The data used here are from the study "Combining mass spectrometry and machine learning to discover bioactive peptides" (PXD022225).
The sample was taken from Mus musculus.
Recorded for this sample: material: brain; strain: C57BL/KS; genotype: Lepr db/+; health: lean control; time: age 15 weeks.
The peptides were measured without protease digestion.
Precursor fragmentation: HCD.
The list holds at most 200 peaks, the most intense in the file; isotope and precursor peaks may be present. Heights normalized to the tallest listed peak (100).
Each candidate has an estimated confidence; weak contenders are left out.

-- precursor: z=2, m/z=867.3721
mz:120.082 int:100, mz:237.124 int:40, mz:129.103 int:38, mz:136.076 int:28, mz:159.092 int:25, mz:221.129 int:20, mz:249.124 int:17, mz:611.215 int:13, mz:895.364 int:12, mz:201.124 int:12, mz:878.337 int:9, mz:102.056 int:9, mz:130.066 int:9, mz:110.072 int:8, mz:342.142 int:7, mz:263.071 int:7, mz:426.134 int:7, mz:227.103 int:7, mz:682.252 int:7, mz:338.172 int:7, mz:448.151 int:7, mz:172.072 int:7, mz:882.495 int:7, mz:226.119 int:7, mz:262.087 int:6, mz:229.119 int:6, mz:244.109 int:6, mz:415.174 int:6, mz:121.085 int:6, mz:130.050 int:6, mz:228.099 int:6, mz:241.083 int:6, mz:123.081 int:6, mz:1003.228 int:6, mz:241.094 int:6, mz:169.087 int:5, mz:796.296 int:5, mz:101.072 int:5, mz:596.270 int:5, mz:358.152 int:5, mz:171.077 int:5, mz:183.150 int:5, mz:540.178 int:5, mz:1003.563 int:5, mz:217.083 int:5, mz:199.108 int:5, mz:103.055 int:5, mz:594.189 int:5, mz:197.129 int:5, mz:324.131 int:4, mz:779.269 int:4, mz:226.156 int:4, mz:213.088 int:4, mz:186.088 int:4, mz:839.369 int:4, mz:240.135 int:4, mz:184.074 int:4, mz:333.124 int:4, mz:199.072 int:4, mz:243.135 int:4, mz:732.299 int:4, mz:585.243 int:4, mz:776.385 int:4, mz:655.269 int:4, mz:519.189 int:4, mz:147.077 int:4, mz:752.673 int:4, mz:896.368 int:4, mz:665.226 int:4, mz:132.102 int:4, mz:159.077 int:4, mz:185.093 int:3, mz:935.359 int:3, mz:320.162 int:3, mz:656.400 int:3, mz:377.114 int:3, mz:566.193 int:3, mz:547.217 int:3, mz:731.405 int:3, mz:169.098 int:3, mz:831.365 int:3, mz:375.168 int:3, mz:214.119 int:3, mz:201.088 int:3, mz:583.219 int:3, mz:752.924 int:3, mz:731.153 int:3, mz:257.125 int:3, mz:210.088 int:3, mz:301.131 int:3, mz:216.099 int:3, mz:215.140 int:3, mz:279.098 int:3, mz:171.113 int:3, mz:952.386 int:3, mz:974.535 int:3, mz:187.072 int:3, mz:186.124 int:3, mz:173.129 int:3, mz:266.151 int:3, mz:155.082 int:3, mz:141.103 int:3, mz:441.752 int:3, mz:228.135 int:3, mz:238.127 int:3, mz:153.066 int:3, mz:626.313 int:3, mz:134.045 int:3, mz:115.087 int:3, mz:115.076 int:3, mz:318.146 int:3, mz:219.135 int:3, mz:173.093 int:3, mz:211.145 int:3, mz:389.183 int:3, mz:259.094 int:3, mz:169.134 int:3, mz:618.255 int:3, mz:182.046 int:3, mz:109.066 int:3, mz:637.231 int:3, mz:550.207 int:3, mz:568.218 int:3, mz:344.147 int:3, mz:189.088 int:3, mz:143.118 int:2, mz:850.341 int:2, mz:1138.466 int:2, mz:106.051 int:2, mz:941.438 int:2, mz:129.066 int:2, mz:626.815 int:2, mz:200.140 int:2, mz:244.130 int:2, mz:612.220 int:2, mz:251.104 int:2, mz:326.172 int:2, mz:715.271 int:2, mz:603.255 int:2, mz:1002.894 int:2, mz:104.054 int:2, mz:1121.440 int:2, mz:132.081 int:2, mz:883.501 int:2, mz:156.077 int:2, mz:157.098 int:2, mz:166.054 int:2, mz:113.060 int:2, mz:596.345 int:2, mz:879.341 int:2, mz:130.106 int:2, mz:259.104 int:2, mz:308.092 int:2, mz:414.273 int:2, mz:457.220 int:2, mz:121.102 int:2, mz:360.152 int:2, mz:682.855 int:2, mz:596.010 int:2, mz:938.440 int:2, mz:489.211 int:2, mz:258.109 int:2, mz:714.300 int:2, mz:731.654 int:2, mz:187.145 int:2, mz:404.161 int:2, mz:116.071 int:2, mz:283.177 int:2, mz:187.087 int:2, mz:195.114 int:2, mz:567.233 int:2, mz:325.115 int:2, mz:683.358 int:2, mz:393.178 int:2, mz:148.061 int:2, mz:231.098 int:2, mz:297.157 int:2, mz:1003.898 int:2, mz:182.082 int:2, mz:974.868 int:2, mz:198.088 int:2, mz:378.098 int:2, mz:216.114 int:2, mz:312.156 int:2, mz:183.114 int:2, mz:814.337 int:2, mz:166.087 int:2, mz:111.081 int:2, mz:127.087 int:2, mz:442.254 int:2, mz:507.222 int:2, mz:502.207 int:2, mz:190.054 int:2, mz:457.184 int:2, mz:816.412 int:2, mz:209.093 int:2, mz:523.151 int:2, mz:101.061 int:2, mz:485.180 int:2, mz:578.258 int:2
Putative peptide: YDM[Oxidation]NAANVGWNGSTFA
Match confidence: secure
PTMs: oxidation on M3
Formula: C75H104N20O26S
Precursor error: +8.4 ppm
Share of listed intensity explained: 54%
Cleavages seen: 11 of 15
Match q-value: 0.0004
Precursor neutral mass: 1732.730 Da
Stretches of unproven order: Y1-D2, N11-S13, F15-A16
Ion assignments: 104.054 (immonium M) | 120.082 (immonium F) | 121.085 (immonium F iso1) | 129.103 (internal VG-CO) | 130.106 (internal VG-CO iso1) | 136.076 (immonium Y) | 157.098 (internal VG) | 159.092 (immonium W) | 171.077 (internal ST-H2O) | 172.072 (internal NG) | 186.088 (internal NA) | 186.124 (internal NV-CO) | 189.088 (internal ST) | 214.119 (internal NV) | 216.114 (internal GW-CO) | 221.129 (internal TF-CO) | 237.124 (y2) | 238.127 (y2 iso1) | 241.094 (internal NGS-H2O) | 244.109 (internal GW) | 249.124 (internal TF) | 251.104 (a2) | 257.125 (internal NAA) | 259.104 (internal NGS) | 262.087 (internal M[Oxidation]N) | 263.071 (internal DM[Oxidation]) | 279.098 (b2) | 301.131 (internal WN) | 320.162 (y3-H2O) | 333.124 (internal M[Oxidation]NA) | 338.172 (y3) | 358.152 (internal GWN) | 360.152 (internal NGST) | 377.114 (internal DM[Oxidation]N) | 393.178 (internal GSTF) | 404.161 (internal M[Oxidation]NAA) | 415.174 (internal GWNG) | 426.134 (b3) | 448.151 (internal DM[Oxidation]NA) | 457.220 (internal NVGW) | 523.151 (b4-NH3) | 540.178 (b4) | 547.217 (b5-CH4SO) | 578.258 (y6-H2O) | 583.219 (a5) | 594.189 (b5-NH3) | 596.270 (y6) | 611.215 (b5) | 612.220 (b5 iso1) | 618.255 (b6-CH4SO) | 665.226 (b6-NH3) | 682.252 (b6) | 732.299 (b7-CH4SO) | 779.269 (b7-NH3) | 796.296 (b7) | 831.365 (b8-CH4SO) | 839.369 (y8) | 878.337 (b8-NH3) | 879.341 (b8-NH3 iso1) | 895.364 (b8) | 896.368 (b8 iso1) | 935.359 (b9-NH3) | 938.440 (y9) | 952.386 (b9) | 1121.440 (b10-NH3) | 1138.466 (b10)